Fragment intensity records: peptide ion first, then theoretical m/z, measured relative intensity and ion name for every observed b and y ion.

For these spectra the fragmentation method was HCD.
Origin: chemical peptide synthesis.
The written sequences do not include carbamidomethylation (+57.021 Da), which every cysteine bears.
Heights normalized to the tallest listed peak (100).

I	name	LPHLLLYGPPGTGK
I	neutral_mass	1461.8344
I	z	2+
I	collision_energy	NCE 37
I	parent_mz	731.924
Peak,mass,Intensity,ion
1,147.113,16,y_1
2,204.134,21,y_2
3,211.144,6,b_2
4,305.182,11,y_3
5,348.203,58,b_3
6,362.203,8,y_4
7,459.256,45,y_5
8,461.287,40,b_4
9,556.309,100,y_6
10,574.371,24,b_5
11,613.330,73,y_7
12,626.856,8,y_12^2
13,675.382,7,y_13^2
14,687.455,6,b_6
15,776.394,44,y_8
16,850.519,3,b_7
17,889.478,33,y_9
18,907.540,8,b_8
19,1002.562,43,y_10
20,1004.593,3,b_9
21,1115.646,23,y_11
22,1252.705,10,y_12

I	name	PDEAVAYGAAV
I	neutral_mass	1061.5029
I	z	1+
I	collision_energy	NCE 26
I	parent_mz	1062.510
Peak,mass,Intensity,ion
1,213.087,6,b_2
2,342.130,29,b_3
3,413.167,66,b_4
4,512.235,73,b_5
5,551.282,23,y_6
6,583.272,100,b_6
7,746.336,66,b_7
8,803.357,34,b_8
9,874.394,72,b_9
10,945.431,68,b_10

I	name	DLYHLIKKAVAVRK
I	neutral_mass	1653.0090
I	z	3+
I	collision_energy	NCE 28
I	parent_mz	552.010
Peak,mass,Intensity,ion
1,147.113,16,y_1
2,229.118,44,b_2
3,286.698,4,y_5^2
4,303.214,2,y_2
5,322.216,12,y_6^2
6,386.264,40,y_7^2
7,392.182,5,b_3
8,402.282,13,y_3
9,450.311,16,y_8^2
10,473.319,46,y_4
11,506.303,73,b_8^2
12,529.241,21,b_4
13,541.821,68,b_9^2
14,563.395,35,y_10^2
15,572.388,58,y_5
16,591.356,39,b_10^2
17,626.874,10,b_11^2
18,631.925,93,y_11^2
19,642.325,25,b_5
20,643.425,74,y_6
21,713.456,100,y_12^2
22,754.459,3,b_13^2
23,755.409,23,b_6
24,771.520,11,y_7
25,883.504,11,b_7
26,899.615,2,y_8

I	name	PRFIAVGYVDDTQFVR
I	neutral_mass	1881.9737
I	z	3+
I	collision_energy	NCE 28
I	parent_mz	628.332
Peak,mass,Intensity,ion
1,175.119,20,y_1
2,254.161,1,b_2
3,274.187,6,y_2
4,293.179,2,b_5^2
5,325.685,2,y_5^2
6,342.713,2,b_6^2
7,371.224,5,b_7^2
8,421.256,14,y_3
9,452.756,13,b_8^2
10,490.246,5,y_8^2
11,502.290,4,b_9^2
12,514.314,6,b_4
13,549.314,16,y_4
14,559.803,5,b_10^2
15,585.351,20,b_5
16,650.362,24,y_5
17,685.341,3,y_12^2
18,731.870,2,b_13^2
19,741.441,65,b_7
20,765.389,24,y_6
21,880.416,100,y_7
22,893.468,16,y_15^2
23,904.504,59,b_8
24,979.484,26,y_8
25,1003.572,7,b_9
26,1142.548,4,y_9
27,1199.569,7,y_10